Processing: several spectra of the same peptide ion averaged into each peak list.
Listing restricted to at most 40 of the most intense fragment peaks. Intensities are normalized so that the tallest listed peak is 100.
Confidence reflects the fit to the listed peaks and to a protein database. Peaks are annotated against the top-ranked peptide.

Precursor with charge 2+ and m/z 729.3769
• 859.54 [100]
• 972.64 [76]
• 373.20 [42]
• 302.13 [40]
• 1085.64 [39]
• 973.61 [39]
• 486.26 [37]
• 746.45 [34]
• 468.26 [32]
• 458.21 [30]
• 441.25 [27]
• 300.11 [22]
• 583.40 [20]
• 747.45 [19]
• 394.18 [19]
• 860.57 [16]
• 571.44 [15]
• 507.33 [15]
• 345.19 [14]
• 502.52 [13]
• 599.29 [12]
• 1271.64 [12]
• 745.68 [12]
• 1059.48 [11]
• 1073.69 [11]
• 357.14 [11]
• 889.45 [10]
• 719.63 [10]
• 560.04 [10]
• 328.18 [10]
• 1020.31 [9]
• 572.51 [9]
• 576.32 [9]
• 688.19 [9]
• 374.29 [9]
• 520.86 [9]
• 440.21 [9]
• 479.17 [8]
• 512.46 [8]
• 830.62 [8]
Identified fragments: y_5 (583.40), y_6 (746.45), y_7 (859.54), y_8 (972.64), y_9 (1085.64), y_11 (1271.64), b_3 (302.13), b_4 (373.20), b_5 (486.26), b_6 (599.29), a_4 (345.19), a_5 (458.21), y_4 or b_5-H2O (468.26), b_4 iso1 (374.29), y_6 iso1 (747.45), y_7 iso1 (860.57), y_8 iso1 (973.61)
Putative peptide: GEDALIIYDDL(+6.02)SK
P(correct): 0.99
PTMs: a heavy SILAC label on L11
Theoretical neutral mass: 1456.7393 Da
Intensity explained: 68%
Bond coverage: 7 of 12
Stretches of unproven order: G1-E2, D9-K13

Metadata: Derived from Escherichia coli. Fragmented by HCD. MS2 resolution: low (0.5 m/z tolerance).